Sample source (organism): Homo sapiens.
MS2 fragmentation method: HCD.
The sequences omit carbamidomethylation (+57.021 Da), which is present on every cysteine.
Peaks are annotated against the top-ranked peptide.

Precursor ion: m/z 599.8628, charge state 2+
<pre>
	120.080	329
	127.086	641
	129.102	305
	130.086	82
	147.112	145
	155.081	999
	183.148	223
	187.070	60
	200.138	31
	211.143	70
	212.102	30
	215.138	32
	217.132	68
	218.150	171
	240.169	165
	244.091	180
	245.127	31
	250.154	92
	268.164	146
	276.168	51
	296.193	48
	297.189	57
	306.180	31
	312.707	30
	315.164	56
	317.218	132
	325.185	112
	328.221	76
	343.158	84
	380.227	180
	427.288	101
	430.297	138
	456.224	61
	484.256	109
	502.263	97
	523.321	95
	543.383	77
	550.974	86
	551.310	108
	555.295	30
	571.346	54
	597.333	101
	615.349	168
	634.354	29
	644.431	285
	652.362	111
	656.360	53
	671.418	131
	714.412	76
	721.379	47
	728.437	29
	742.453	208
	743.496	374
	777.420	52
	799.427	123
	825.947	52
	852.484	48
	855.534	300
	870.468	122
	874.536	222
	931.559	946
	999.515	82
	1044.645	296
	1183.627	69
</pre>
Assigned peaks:
147.11 → y1 +K
218.15 → y2 +A
317.22 → y3 +V
430.30 → y4 +L
543.38 → y5 +L
644.43 → y6 +T
743.50 → y7 +V
874.54 → y8 +M
931.56 → y9 +G
1044.65 → y10 +I
571.35 → y11++ +P
155.08 → b2 +GP
268.16 → b3 +I
325.19 → b4 +G
456.22 → b5 +M
555.30 → b6 +V
129.10 → y1-H2O
130.09 → y1-NH3
200.14 → y2-H2O
250.15 → b3-H2O
127.09 → a2
240.17 → a3
297.19 → a4
183.15 → int(PI-CO)
211.14 → int(PI)
215.14 → int(TL)
328.22 → int(TLL)
427.29 → int(VTLL)
First choice: GPIGMVTLLVAK, confident
Modified residues: none
Molecular formula: C55H99N13O14S
Share of listed intensity explained: 64%
Cleavages seen: 11 of 11
Neutral mass: 1197.711 Da
Further peaks fit a co-eluting peptide: FPLEKALEAFETFKK/3 at m/z 599.99, with b2 245.13, y4 523.32, b5 615.35, y5 652.36, y6 799.43, y7 870.47, y8 999.52, y10 1183.63